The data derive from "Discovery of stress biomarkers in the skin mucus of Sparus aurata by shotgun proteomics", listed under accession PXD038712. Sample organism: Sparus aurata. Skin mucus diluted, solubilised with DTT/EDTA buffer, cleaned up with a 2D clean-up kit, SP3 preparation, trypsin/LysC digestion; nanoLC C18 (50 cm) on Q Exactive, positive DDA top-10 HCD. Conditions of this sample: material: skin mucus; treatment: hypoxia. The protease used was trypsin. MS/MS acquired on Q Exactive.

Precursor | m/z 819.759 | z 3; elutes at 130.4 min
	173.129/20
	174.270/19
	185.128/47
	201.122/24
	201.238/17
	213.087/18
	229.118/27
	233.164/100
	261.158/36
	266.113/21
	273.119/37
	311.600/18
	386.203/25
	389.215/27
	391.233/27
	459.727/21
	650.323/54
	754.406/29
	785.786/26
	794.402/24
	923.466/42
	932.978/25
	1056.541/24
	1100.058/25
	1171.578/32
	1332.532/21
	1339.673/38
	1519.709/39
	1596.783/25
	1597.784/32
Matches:
1. FLSGQLSKPTTDFLQEYLQNK [0.60]
Explained peaks:
233.164,a2
261.158,b2
273.119,SGQ internal
386.203,LSGQ internal
389.215,y3
794.402,y6
1596.783,y13
1597.784,y13 isotope